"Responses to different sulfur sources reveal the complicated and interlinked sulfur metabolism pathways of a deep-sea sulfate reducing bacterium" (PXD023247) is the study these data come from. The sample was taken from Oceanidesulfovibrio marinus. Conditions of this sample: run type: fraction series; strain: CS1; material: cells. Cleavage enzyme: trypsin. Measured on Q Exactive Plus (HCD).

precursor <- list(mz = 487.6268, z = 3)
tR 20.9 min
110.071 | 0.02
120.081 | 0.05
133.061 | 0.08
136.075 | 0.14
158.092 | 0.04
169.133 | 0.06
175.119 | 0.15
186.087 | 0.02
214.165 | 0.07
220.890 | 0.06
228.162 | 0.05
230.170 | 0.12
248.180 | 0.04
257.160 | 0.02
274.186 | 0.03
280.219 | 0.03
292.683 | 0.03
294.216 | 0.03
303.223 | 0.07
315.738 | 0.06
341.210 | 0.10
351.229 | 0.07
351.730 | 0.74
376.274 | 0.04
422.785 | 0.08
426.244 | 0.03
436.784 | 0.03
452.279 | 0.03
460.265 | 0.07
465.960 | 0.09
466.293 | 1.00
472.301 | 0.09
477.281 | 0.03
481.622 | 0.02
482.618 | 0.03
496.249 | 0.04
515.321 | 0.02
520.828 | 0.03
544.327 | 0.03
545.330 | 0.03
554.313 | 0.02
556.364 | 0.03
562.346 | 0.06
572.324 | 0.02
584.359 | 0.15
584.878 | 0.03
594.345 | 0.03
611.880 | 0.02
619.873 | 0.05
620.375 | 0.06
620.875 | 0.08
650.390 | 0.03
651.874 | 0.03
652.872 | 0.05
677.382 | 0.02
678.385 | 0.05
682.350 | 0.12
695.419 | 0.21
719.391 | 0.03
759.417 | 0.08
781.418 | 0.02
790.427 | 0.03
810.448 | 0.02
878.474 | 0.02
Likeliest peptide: (tmt)-K(tmt)N(deam)GIAPM(ox)VR
Est. probability: 99%
PTMs: a TMT 6/10/11-plex tag on the N-terminus, a TMT 6/10/11-plex tag on K1, deamidation on N2 and oxidation on M7
Formula: C58[13C]8H115N15[15N]2O17S
Calculated mass: 1459.8587 Da
Precursor error: -0.1 ppm
Explained intensity: 53%
Protein match: Sulfite reductase (tusE, A0A6P1ZFL0)
Location: 59-67
Residues whose order the peaks leave open: G3-I4
Interpreted peaks: {"p-64^3": 466.293, "b2^2": 351.730, "y7-64": 695.419, "y1": 175.119, "cleaved tag": 230.170, "b5^2": 472.301, "y7": 759.417, "y1-17": 158.092, "b4^2": 436.784, "b7^2": 594.345, "y2": 274.186, "b6^2": 520.828, "b1^2": 294.216, "p-18^3": 481.622, "y2-17": 257.160, "y8-64": 810.448}